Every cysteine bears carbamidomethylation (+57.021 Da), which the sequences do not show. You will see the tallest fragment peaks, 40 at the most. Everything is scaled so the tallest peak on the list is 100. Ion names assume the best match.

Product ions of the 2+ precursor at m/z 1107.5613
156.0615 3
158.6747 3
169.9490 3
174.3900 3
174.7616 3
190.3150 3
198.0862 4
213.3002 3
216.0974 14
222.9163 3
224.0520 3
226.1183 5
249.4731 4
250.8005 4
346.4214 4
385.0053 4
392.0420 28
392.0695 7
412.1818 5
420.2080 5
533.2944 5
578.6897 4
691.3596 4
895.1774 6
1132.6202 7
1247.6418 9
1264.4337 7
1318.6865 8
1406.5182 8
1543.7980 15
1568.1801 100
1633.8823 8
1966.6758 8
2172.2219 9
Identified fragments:
m/z 420.2080: y4
m/z 533.2944: y5
m/z 691.3596: y7
m/z 1132.6202: y11
m/z 1247.6418: y12
m/z 1318.6865: y13
m/z 1543.7980: y15
Peptide: QLSQVDPQADSLLQSAIASDK (prob. 90%)
Calculated mass: 2213.1176 Da; Species: Schistosoma mansoni

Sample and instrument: Sample species: Schistosoma mansoni. The peptides come from proteins digested with trypsin. The instrument was Q Exactive HF.